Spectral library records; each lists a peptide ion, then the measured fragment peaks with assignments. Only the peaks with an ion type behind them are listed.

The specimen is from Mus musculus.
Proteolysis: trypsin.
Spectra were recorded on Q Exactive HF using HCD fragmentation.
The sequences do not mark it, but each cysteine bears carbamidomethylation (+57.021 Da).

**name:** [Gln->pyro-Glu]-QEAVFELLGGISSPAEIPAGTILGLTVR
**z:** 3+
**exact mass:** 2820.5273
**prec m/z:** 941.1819
m/z;abundance;Annotation
120.081;8;imm F
141.102;6;internal-PA-CO
169.097;11;internal-PA
277.117;22;internal-FE
298.139;20;internal-PAE
312.118;7;b3
327.166;3;internal-PAGT
376.186;4;internal-VFE
383.191;19;a4
385.171;6;internal-SPAE
390.202;12;internal-FEL
411.186;34;b4
411.221;9;internal-PAEI
530.257;4;a5
545.339;14;y5
558.255;26;b5
658.421;11;y6
687.296;34;b6
771.504;4;y7
800.380;16;b7
872.552;3;y8
913.468;7;b8
929.575;11;y9
970.481;3;b9
1000.619;5;y10
1079.652;4;y11-H2O
1097.664;100;y11
1210.751;8;y12
1507.875;5;y15
1508.891;6;y15 iso1
ID confidence: firm

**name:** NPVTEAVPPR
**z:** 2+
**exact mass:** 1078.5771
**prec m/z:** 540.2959
m/z;abundance;Annotation
102.055;25;imm E
112.087;20;imm R-NH3
175.119;100;y1
212.102;20;b2
294.143;30;b3-NH3
311.170;21;b3
352.196;21;y3-NH3
369.223;51;y3
668.367;19;y6
769.419;69;y7
868.478;18;y8
ID confidence: firm

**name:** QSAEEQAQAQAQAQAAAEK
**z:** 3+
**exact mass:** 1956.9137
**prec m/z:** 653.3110
m/z;abundance;Annotation
101.071;70;a1
102.055;22;imm E
129.102;88;y1-H2O
130.086;19;y1-NH3
147.113;27;y1
183.076;31;internal-AE-H2O
200.103;100;internal-QA
201.086;25;internal-AE
271.139;17;internal-AQA
328.161;16;internal-QAQ
347.192;27;y3
418.229;26;y4
489.265;30;y5
617.322;24;y6
655.264;22;b6-H2O
673.277;35;b6
688.362;75;y7
799.390;22;y8-NH3
816.422;47;y8
887.457;66;y9
998.489;23;y10-NH3
1015.515;18;y10
1086.551;22;y11
ID confidence: firm